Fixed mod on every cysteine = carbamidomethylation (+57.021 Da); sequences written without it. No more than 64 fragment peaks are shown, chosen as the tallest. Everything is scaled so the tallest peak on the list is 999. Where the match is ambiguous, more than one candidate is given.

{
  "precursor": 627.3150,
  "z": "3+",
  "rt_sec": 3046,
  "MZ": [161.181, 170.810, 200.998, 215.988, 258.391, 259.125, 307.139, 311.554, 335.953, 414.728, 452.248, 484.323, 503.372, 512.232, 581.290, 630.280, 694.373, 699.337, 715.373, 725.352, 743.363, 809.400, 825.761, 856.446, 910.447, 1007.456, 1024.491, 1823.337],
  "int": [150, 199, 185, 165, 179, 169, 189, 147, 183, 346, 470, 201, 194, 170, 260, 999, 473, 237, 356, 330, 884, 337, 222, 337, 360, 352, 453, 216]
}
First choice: ENRETIINTDLEYAAK (prob. 0.99)
Calculated mass: 1878.9323 Da
Mass error: -4.9 ppm
Matched intensity: 64%
Bond coverage: 8 of 15
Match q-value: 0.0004
From protein: RNA-dependent EIF-2 alpha kinase (Q62166)
Taxon: Mus musculus
Order not shown by the fragments: E1-T5, Y13-K16
Ions assigned:
452.248 y4
581.290 y5
694.373 y6
809.400 y7
910.447 y8
1024.491 y9
630.280 b5
743.363 b6
856.446 b7
1007.456 y9-NH3
725.352 b6-H2O
715.373 a6

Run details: The sample derives from Mus musculus. Cleaved with trypsin. Setup: Orbitrap Fusion Lumos, HCD.